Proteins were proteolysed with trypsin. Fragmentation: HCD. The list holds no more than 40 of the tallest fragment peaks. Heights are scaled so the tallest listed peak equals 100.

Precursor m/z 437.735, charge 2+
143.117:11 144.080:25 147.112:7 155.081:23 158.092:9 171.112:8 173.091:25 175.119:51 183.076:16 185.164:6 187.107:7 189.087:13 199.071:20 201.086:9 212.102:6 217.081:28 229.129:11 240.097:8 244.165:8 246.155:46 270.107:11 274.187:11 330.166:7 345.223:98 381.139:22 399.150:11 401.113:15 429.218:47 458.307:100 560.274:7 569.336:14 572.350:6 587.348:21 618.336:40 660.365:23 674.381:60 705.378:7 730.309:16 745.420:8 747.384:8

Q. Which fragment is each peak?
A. 175.12 = y1 +R, 246.16 = y2 +A, 345.22 = y3 +V, 458.31 = y4 +L, 587.35 = y5 +E, 674.38 = y6 +S, 745.42 = y7 +A, 201.09 = b2 +EA, 158.09 = y1-17, 229.13 = y2-17, 569.34 = y5-18, 183.08 = b2-18, 270.11 = b3-18, 399.15 = b4-18, 173.09 = a2, 429.22 = prec-17(2+), 143.12 = int. VA-28, 171.11 = int. VA, 189.09 = int. SE-28, 199.07 = int. SE-18, 217.08 = int. SE, 330.17 = int. SEL

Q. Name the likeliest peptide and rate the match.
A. EASELVAR [firm]

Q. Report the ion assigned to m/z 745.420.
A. The ion at m/z 745.420 is y7, corresponding to the last 7 residues (ASELVAR), charge 1+.

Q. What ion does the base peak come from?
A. m/z 458.307 represents y4, namely the last 4 residues (LVAR), charge 1+.